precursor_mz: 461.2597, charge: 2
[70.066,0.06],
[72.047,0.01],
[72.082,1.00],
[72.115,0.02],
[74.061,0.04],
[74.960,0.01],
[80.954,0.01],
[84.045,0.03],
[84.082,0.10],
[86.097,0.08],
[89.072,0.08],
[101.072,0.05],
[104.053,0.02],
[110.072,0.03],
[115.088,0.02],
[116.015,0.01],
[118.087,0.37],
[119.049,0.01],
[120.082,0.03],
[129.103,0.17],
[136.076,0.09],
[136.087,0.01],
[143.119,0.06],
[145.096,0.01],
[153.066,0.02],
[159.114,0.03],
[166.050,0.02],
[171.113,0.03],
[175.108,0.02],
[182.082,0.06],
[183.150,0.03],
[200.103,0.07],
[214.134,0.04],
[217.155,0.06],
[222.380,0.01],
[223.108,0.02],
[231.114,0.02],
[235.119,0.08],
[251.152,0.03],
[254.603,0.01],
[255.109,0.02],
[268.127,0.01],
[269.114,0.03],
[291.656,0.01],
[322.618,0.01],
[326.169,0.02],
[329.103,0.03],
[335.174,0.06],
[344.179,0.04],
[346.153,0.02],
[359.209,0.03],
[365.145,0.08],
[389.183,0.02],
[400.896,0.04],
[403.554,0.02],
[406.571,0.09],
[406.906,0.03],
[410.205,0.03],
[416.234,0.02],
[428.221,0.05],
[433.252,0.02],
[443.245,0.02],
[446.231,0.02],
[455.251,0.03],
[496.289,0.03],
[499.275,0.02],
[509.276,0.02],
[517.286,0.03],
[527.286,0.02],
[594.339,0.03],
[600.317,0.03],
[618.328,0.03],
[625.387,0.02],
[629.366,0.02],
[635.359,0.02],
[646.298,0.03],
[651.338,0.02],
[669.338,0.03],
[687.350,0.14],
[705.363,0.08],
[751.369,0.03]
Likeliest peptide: KMVGTTSVV [firm]
Molecular formula: C39H72N10O13S; Intensity explained: 47%; Bond coverage: 6 of 8; Protein match: Transcriptional regulator QRICH1 (QRICH1, Q2TAL8); Position in protein: 360-368; Species: Homo sapiens
Fragment assignments:
imm V	72.082
imm T	74.061
imm K-NH3	84.082
imm M	104.053
y1	118.087
y2	217.155
b7-H2O(2+)	344.179
b3	359.209
b4	416.234
b5-H2O	499.275
b5	517.286
b6-H2O	600.317
b6	618.328
b7-H2O	687.350
b7	705.363

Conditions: The analysed material came from Homo sapiens. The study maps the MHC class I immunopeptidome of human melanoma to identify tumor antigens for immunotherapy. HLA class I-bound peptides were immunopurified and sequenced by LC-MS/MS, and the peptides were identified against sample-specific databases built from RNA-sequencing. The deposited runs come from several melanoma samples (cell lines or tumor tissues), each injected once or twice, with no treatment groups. Recorded for this sample: extract: MHC class I immunoprecipitated peptides. The experiment did not involve protease digestion of the sample. Data acquired on orbitrap.